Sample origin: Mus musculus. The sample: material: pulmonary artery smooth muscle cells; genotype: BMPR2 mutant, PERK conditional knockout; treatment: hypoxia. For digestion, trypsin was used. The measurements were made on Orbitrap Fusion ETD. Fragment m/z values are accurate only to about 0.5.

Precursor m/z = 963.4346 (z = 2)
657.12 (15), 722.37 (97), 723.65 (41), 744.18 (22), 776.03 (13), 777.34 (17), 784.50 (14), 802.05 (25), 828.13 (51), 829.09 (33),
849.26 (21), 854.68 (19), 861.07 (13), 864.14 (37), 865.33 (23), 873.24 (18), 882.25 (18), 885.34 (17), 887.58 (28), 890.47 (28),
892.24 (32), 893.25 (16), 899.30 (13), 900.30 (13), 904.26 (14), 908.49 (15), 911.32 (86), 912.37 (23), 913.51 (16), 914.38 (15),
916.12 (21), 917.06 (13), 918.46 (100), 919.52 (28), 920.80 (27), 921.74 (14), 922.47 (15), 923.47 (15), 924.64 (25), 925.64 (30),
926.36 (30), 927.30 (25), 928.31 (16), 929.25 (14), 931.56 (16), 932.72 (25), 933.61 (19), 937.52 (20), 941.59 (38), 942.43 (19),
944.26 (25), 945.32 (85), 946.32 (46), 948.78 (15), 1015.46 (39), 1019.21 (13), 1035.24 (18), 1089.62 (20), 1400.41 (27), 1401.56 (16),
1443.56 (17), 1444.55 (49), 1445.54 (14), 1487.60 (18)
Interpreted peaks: 911.32 -> y8; 1400.41 -> y12; 1487.60 -> y13 +S; 828.13 -> y15++ +PA; 864.14 -> y16++ +A; 1015.46 -> b10; 882.25 -> b9-H2O; 912.37 -> y8 isotope; 1401.56 -> y12 isotope
Putative peptide: AQAPASPYNDYEGRKGDS [90%]
Modified residues: none; Matched intensity: 18%; Backbone bonds with an ion: 5 of 17; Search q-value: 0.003; Species: Mus musculus